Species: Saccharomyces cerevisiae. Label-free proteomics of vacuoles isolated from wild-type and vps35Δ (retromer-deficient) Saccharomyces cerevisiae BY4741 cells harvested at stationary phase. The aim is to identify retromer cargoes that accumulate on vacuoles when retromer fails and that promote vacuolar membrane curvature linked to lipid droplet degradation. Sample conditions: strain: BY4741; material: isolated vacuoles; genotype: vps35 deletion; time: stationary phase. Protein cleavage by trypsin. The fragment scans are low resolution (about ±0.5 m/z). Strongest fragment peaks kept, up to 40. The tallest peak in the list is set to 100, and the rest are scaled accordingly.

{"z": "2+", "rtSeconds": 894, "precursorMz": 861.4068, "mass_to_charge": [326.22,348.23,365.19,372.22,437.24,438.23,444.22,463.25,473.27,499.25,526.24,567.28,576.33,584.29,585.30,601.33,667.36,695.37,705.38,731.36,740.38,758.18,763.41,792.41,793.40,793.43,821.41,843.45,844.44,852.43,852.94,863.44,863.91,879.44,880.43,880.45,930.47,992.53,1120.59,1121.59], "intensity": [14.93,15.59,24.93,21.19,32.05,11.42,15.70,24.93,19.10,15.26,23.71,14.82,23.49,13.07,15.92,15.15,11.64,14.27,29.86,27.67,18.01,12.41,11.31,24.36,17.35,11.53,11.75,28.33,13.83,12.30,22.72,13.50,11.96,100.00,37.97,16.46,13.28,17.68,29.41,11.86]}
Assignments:
879.44,y8
880.43,y8+i
705.38,y6
1120.59,y10
843.45,b7
463.25,y4
792.41,y7
576.33,y5
372.22,b3
473.27,b4
740.38,y13(2+)
992.53,y9
348.23,y3
844.44,b7+i
930.47,b8
584.29,b5-18
852.43,precursor-18(2+)
1121.59,y10+i
Candidates:
1. ELETEQLSSELDSNK 0.99
Mods: none | Formula: C70H116N18O32 | Calculated mass: 1720.8003 Da | Precursor mass error: -0.7 ppm | Explained intensity: 55% | Bond coverage: 11 of 14 | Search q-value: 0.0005 | Protein match: Structural maintenance of chromosomes protein 2 (SMC2, P38989)